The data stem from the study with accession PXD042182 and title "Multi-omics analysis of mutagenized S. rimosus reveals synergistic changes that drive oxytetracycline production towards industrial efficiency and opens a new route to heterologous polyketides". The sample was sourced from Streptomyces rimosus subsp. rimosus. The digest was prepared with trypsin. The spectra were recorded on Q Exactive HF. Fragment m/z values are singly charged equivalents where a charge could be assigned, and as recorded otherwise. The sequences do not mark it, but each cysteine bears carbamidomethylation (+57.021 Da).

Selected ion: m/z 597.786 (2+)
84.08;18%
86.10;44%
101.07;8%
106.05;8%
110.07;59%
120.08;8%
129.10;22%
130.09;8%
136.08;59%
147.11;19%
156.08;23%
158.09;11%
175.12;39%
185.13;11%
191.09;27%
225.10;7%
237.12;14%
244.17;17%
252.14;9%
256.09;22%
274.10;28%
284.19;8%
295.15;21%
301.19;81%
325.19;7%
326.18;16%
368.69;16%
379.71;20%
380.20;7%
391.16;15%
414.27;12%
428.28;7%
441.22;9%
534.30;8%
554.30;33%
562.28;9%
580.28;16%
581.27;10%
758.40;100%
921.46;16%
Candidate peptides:
- GDTYPVQSAEK: 0.90
PTMs: none; Monoisotopic mass: 1193.5564 Da; Matched intensity: 39%; Organism: Streptomyces rimosus; Precursor neutral mass: 1193.557 Da; Residues whose order the peaks leave open: G1-T3, P5-V6, Q7-E10
Identified fragments: 84.08 Imm-K-NH3; 101.07 Imm-Q; 129.10 y1-H2O; 130.09 y1-NH3; 136.08 Imm-Y; 147.11 y1; 256.09 b3-H2O; 274.10 b3; 325.19 int PVQ; 379.71 y7^2; 562.28 y5; 758.40 y7; 921.46 y8